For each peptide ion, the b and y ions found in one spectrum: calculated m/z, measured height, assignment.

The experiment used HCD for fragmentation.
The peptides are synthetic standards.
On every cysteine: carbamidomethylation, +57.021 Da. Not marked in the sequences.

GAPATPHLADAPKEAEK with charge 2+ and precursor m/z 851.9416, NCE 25
147.113 [2] = y1
226.119 [2] = b3
276.155 [3] = y2
297.156 [4] = b4
347.193 [7] = y3
398.203 [25] = b5
476.235 [4] = y4
604.330 [2] = y5
604.817 [5] = y11^2
632.315 [2] = b7
653.344 [49] = y12^2
678.849 [2] = b14^2
701.383 [10] = y6
703.867 [13] = y13^2
714.367 [2] = b15^2
745.399 [9] = b8
772.420 [19] = y7
778.889 [18] = b16^2
787.912 [100] = y15^2
816.436 [2] = b9
823.431 [4] = y16^2
887.447 [4] = y8
931.463 [16] = b10
958.484 [13] = y9
1002.500 [7] = b11
1071.568 [5] = y10
1208.627 [5] = y11
1227.648 [2] = b13
1305.680 [41] = y12
1356.691 [2] = b14
1406.727 [2] = y13
1427.728 [2] = b15

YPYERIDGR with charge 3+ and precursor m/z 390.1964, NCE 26
175.119 [2] = y1
232.140 [22] = y2
261.123 [3] = b2
308.680 [3] = y5^2
347.167 [1] = y3
373.201 [9] = y6^2
454.733 [47] = y7^2
460.251 [2] = y4
503.259 [100] = y8^2
616.353 [1] = y5

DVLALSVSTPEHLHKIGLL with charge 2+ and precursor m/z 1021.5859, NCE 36
132.102 [2] = y1
215.103 [61] = b2
245.186 [2] = y2
328.187 [100] = b3
399.224 [75] = b4
415.292 [1] = y4
512.308 [12] = b5
543.386 [12] = y5
578.846 [3] = y10^2
599.340 [7] = b6
672.885 [2] = y12^2
680.445 [17] = y6
722.420 [2] = y13^2
765.936 [4] = y14^2
793.529 [5] = y7
822.478 [2] = y15^2
857.996 [1] = y16^2
870.986 [1] = b16^2
914.538 [1] = y17^2
930.588 [3] = y8
1156.684 [17] = y10
1249.642 [1] = b12
1257.731 [5] = y11
1344.763 [8] = y12
1443.832 [3] = y13
1530.864 [2] = y14

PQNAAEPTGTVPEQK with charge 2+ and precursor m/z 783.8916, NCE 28
147.113 [3] = y1
226.119 [44] = b2
275.171 [11] = y2
340.162 [25] = b3
404.214 [1] = y3
411.199 [28] = b4
478.756 [2] = y9^2
482.236 [20] = b5
501.267 [100] = y4
600.335 [9] = y5
611.278 [47] = b6
701.383 [2] = y6
708.331 [1] = b7
735.365 [4] = y14^2
758.404 [7] = y7
809.379 [3] = b8
859.452 [4] = y8
866.400 [2] = b9
956.505 [90] = y9
967.448 [3] = b10
1066.516 [20] = b11
1085.547 [24] = y10
1156.584 [25] = y11
1227.622 [10] = y12
1292.612 [3] = b13
1341.664 [33] = y13
1469.723 [2] = y14

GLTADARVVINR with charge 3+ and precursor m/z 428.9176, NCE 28
171.113 [8] = b2
175.119 [4] = y1
272.160 [2] = b3
289.162 [1] = y2
402.246 [3] = y3
414.264 [47] = y7^2
471.778 [21] = y8^2
498.795 [1] = b10^2
501.314 [2] = y4
507.296 [25] = y9^2
557.820 [100] = y10^2
600.383 [2] = y5

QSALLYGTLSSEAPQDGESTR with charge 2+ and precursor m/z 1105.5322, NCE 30
216.098 [30] = b2
287.135 [42] = b3
400.219 [43] = b4
513.303 [37] = b5
549.263 [81] = y5
889.401 [78] = y8
960.438 [62] = y9
1089.481 [31] = y10
1176.513 [43] = y11
1263.545 [100] = y12
1376.629 [35] = y13
1477.677 [38] = y14
1534.698 [89] = y15
1697.761 [70] = y16

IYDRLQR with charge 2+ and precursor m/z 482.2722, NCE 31
175.119 [55] = y1
277.155 [8] = b2
286.685 [100] = y4^2
303.178 [6] = y2
344.198 [12] = y5^2
392.182 [3] = b3
416.262 [12] = y3
425.730 [15] = y6^2
548.283 [9] = b4
572.363 [1] = y4
661.367 [8] = b5
687.390 [4] = y5
789.425 [31] = b6
850.453 [3] = y6

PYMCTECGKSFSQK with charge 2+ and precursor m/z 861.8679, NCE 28
147.113 [13] = y1
261.123 [94] = b2
362.203 [22] = y3
392.164 [24] = b3
509.272 [21] = y4
552.195 [20] = b4
596.304 [33] = y5
666.290 [16] = y11^2
731.810 [100] = y12^2
781.420 [28] = y7
782.285 [21] = b6
788.815 [21] = b13^2
813.341 [75] = y13^2
941.451 [35] = y8
1070.494 [23] = y9
1127.432 [16] = b9
1171.541 [55] = y10
1331.572 [74] = y11
1361.532 [16] = b11
1462.612 [48] = y12

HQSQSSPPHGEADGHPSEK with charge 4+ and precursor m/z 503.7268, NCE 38
147.113 [18] = y1
230.624 [8] = y4^2
241.111 [7] = b4^2
266.125 [48] = b2
276.155 [17] = y2
299.153 [5] = y5^2
327.664 [10] = y6^2
353.157 [11] = b3
363.187 [23] = y3
453.209 [8] = y13^3
460.240 [100] = y4
481.215 [14] = b4
513.728 [6] = y10^2
518.222 [7] = b15^3
522.236 [5] = b10^2
568.247 [12] = b5
582.257 [25] = y11^2
586.758 [9] = b11^2
622.276 [10] = b12^2
630.784 [17] = y12^2
654.321 [7] = y6
655.279 [24] = b6
679.310 [20] = y13^2
708.300 [14] = b14^2
769.348 [6] = y7
840.385 [7] = y8
1026.449 [21] = y10

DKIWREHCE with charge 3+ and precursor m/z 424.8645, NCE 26
148.060 [12] = y1
244.129 [9] = b2
308.091 [26] = y2
350.200 [1] = b5^2
357.213 [5] = b3
365.650 [2] = y5^2
414.722 [1] = b6^2
445.150 [2] = y3
458.690 [28] = y6^2
483.251 [43] = b7^2
515.232 [100] = y7^2
563.267 [12] = b8^2
579.280 [8] = y8^2
730.294 [3] = y5
828.436 [1] = b6
916.373 [4] = y6
965.495 [1] = b7